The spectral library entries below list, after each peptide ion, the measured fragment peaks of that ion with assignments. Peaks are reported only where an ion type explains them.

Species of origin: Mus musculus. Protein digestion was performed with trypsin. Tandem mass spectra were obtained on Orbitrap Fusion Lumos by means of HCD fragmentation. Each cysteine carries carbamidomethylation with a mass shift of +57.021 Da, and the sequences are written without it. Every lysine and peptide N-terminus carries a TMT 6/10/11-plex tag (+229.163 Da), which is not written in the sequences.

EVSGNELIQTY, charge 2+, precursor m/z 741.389
#1 136.076 [3] imm. Y
#2 182.081 [13] y1
#3 212.103 [5] int QT-H2O
#4 230.113 [3] int QT
#5 230.170 [29] cleaved tag
#6 242.150 [3] int IQ
#7 265.118 [3] y2-H2O
#8 283.129 [6] y2
#9 331.218 [3] a1
#10 359.213 [11] b1
#11 393.177 [8] y3-H2O
#12 430.286 [3] a2
#13 458.281 [12] b2
#14 545.313 [10] b3
#15 602.334 [11] b4
#16 688.382 [6] a5
#17 716.377 [33] b5
#18 817.425 [27] a6
#19 845.420 [100] b6
#20 930.509 [11] a7
#21 941.477 [2] b7-NH3
#22 958.504 [44] b7
#23 1043.593 [2] a8
#24 1071.588 [8] b8
Certainty: 0.99

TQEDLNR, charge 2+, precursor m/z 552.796
#1 158.092 [6] y1-NH3
#2 175.119 [33] y1
#3 230.170 [22] cleaved tag
#4 272.135 [11] y2-NH3
#5 289.161 [3] y2
#6 303.223 [5] a1
#7 331.217 [12] b1
#8 385.219 [7] y3-NH3
#9 402.246 [57] y3
#10 459.275 [13] b2
#11 517.273 [11] y4
#12 543.792 [4] precursor-H2O++
#13 544.282 [11] precursor-NH3++
#14 560.324 [8] a3
#15 588.319 [13] b3
#16 646.316 [4] y5
#17 685.334 [6] b4-H2O
#18 703.345 [100] b4
#19 774.371 [8] y6
#20 816.429 [13] b5
#21 930.472 [7] b6
Certainty: 0.99

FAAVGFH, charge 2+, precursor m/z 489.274
#1 110.071 [21] imm. H
#2 120.081 [19] imm. F
#3 156.077 [82] y1
#4 230.170 [100] cleaved tag
#5 303.145 [12] y2
#6 349.243 [10] a1
#7 377.238 [19] b1
#8 420.281 [10] a2
#9 448.275 [39] b2
#10 491.319 [11] a3
#11 519.312 [67] b3
#12 590.384 [10] a4
#13 618.381 [36] b4
#14 675.402 [63] b5
Certainty: 0.99

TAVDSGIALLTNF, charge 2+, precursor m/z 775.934
#1 120.081 [5] imm. F
#2 197.128 [4] int LT-H2O
#3 215.139 [6] int LT
#4 216.098 [6] int TN
#5 230.170 [18] cleaved tag
#6 331.218 [5] b1
#7 402.255 [7] b2
#8 501.323 [13] b3
#9 616.350 [28] b4
#10 703.382 [8] b5
#11 742.393 [10] b6-H2O
#12 760.403 [100] b6
#13 845.493 [11] a7
#14 873.486 [35] b7
#15 916.528 [9] a8
#16 944.523 [58] b8
#17 1057.609 [8] b9
Certainty: 0.99

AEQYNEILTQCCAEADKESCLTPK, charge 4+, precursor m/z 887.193
#1 136.076 [13] imm. Y
#2 230.113 [10] int TQ
#3 230.170 [64] cleaved tag
#4 244.093 [14] int NE
#5 273.212 [9] a1
#6 278.113 [6] int YN
#7 301.206 [10] b1
#8 376.275 [26] y1
#9 390.143 [7] int TQC
#10 430.250 [19] b2
#11 473.328 [68] y2
#12 558.308 [40] b3
#13 574.377 [11] y3
#14 710.914 [24] y8++
#15 721.369 [24] b4
#16 803.946 [9] y10++
#17 835.412 [22] b5
#18 868.469 [8] y11++
#19 934.523 [8] y6
#20 936.458 [19] a6
#21 964.456 [100] b6
#22 984.000 [16] y13++
#23 1064.018 [10] y14++
#24 1077.541 [40] b7
#25 1190.625 [11] b8
Certainty: 0.99

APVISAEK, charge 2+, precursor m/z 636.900
#1 169.134 [10] int PV-CO
#2 197.128 [11] int PV
#3 230.170 [100] cleaved tag
#4 273.212 [35] a1
#5 301.207 [51] b1
#6 376.275 [35] y1
#7 398.260 [5] b2
#8 469.334 [5] a3
#9 497.328 [13] b3
#10 505.319 [8] y2
#11 576.355 [17] y3
#12 582.418 [5] a4
#13 610.412 [11] b4
#14 663.387 [37] y4
#15 697.441 [6] b5
#16 768.482 [5] b6
#17 776.472 [24] y5
#18 875.540 [7] y6
#19 897.522 [12] b7
#20 972.591 [69] y7
Certainty: 0.99